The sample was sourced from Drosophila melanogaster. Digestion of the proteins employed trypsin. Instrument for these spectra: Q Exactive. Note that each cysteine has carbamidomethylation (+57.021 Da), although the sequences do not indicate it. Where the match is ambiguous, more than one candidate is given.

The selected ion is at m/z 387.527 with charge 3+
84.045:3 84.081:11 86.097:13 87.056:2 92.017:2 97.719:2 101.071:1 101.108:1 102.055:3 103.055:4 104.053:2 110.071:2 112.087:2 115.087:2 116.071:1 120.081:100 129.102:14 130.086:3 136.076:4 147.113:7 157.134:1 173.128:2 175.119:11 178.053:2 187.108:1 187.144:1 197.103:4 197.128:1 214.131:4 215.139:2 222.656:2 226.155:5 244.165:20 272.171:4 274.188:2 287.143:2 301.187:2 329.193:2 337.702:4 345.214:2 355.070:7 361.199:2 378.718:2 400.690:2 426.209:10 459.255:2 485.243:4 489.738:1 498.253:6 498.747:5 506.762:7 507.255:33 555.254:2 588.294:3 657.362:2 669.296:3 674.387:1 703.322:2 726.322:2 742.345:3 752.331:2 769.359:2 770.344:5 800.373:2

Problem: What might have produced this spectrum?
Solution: FGRPN(deam)ENTPK
Confidence: 0.98
Also possible: none close

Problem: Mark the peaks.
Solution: 84.05 = immonium E-H2O; 84.08 = immonium K-NH3; 87.06 = immonium N; 101.11 = immonium K; 102.06 = immonium E; 112.09 = immonium R-NH3; 120.08 = immonium F; 129.10 = y1-H2O+; 130.09 = y1-NH3+; 147.11 = y1+; 214.13 = int GR; 226.16 = y2-H2O+; 244.17 = y2+; 287.14 = b5++; 345.21 = y3+; 361.20 = b3+; 400.69 = y7++; 426.21 = int GRPN(deam); 459.26 = y4+; 498.25 = y9-H2O++; 498.75 = y9-NH3++; 507.26 = y9++; 588.29 = y5+; 703.32 = y6+; 800.37 = y7+

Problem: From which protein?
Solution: H/ACA ribonucleoprotein complex subunit 4 (Nop60B, O44081), residues 399 to 408 (other genes whose proteins hold it: 1).

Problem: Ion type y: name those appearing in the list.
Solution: y1, y2, y3, y4, y5, y6, y7 and y9.

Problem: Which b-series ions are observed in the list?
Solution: b3 and b5.

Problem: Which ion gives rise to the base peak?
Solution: The m/z 120.081 peak is immonium F, meaning the immonium ion of phenylalanine.